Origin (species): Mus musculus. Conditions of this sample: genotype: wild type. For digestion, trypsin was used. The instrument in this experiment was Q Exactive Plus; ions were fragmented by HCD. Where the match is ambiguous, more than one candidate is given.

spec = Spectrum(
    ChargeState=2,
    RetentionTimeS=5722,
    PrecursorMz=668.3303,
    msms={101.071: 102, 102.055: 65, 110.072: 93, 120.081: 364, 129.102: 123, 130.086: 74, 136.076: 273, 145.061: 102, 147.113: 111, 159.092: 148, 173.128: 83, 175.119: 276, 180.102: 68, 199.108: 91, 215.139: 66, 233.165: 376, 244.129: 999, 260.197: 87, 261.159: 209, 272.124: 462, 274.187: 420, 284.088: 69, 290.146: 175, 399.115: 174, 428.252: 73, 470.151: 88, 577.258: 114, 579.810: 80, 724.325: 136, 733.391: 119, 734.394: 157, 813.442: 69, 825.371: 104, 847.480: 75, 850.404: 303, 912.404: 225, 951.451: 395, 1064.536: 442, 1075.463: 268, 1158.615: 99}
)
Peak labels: imm(Q) at 101.07; imm(E) at 102.06; imm(F) at 120.08; a(1) at 145.06; y(1) at 175.12; int. LT at 215.14; a(2) at 244.13; b(2) at 272.12; y(2) at 274.19; y(7) at 850.40; y(8) at 951.45; y(9) at 1064.54
ID: (+57.02)-DVLTGQEFDVR
How sure: 55%
Alternative assignments: D(+57.02)VLTGQEFDVR - 15%
Neutral mass: 1334.646 Da